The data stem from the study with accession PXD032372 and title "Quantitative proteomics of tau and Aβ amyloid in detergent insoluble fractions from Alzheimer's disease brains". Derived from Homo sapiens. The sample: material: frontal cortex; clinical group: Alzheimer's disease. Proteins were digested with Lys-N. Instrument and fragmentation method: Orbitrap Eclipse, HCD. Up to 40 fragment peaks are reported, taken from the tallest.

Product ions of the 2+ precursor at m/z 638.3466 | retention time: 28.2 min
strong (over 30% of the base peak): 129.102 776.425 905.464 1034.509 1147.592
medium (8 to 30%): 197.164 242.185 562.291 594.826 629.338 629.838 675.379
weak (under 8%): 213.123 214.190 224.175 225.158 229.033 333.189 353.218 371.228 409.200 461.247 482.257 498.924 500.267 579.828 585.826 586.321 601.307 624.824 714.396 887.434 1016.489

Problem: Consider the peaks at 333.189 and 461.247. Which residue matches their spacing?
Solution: The spacing of 128.058 matches glutamine (Q), whose residue mass is 128.059.

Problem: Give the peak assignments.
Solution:
333.19: y3 +ARS
461.25: y4 +Q
562.29: y5 +T
675.38: y6 +I
776.43: y7 +T
905.46: y8 +E
1034.51: y9 +E
1147.59: y10 +L
242.19: b2 +KL
371.23: b3 +E
500.27: b4 +E
601.31: b5 +T
714.40: b6 +I
585.83: b10^2+
1016.49: y9-H2O
224.18: b2-H2O
225.16: b2-NH3
353.22: b3-H2O
482.26: b4-H2O
214.19: a2
629.34: parent-H2O^2+
629.84: parent-NH3^2+

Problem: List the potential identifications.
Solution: KLEETITQARS
Confidence: high

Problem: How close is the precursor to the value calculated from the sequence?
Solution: Error -3.4 ppm vs. calculated m/z 638.3488.

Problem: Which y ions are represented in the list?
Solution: y3, y4, y5, y6, y7, y8, y9 and y10.